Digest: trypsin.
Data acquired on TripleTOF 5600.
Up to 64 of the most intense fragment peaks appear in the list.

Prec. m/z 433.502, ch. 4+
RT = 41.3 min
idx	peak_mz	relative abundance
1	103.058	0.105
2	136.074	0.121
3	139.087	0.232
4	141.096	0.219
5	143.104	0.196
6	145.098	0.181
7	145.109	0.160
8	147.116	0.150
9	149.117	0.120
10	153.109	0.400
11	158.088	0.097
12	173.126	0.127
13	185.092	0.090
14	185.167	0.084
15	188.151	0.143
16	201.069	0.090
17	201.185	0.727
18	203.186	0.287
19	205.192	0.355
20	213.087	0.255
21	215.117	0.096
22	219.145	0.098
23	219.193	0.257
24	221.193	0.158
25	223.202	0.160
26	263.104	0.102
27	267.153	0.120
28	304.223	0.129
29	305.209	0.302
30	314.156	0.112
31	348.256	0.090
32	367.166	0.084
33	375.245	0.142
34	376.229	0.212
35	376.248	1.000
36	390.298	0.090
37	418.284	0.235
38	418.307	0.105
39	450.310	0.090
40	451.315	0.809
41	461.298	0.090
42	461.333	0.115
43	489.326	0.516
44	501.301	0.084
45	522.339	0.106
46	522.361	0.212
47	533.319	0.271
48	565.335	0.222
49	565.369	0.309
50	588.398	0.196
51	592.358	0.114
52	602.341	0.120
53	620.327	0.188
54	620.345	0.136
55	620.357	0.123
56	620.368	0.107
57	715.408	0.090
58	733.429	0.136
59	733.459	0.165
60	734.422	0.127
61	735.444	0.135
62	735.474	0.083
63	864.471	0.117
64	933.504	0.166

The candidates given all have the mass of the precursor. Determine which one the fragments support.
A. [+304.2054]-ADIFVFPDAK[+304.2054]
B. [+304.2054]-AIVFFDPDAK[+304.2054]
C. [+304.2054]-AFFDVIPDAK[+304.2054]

Candidate B. Match counts for b and y ions: 4 for A, 7 for B and 4 for C.

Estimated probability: 99%
Peak identities:
y1 +K[+304.2054]: 451.315
y2 +A: 522.361
y4 +PD: 734.422
b1 +[+304.2054]-A: 376.248
b2 +I: 489.326
b3 +V: 588.398
b4 +F: 735.474
y3-NH3: 620.357
a1: 348.256
a2: 461.333
tag ion: 305.209